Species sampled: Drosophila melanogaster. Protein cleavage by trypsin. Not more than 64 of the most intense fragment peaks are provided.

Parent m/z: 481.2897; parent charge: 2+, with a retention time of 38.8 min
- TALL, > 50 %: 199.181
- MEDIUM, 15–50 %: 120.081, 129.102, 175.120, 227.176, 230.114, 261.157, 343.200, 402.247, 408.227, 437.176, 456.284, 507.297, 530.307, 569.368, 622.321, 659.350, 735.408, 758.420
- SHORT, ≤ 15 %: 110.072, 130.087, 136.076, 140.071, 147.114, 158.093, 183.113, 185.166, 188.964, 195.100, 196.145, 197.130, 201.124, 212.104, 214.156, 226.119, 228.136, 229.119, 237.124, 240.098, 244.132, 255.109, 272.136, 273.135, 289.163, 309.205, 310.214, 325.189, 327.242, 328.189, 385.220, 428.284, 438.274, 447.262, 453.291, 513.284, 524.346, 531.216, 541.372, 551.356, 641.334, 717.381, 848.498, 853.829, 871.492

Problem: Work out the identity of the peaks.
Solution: y1 147.11; y2 261.16; y3 408.23; y4 507.30; y5 622.32; y6 735.41; y7 848.50; b2 227.18; y1-H2O 129.10; y1-NH3 130.09; y2-NH3 244.13; a2 199.18; internal-LDV 328.19; immonium F 120.08

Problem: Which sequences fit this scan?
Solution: LLLDVFNK
P(correct): 0.99
Other candidates: none close

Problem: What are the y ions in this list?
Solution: y1, y2, y3, y4, y5, y6 and y7.

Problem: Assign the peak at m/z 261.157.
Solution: Ion: y2. m/z: 261.157. Corresponds to the last 2 residues (NK), charge 1+.

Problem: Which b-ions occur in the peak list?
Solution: b2.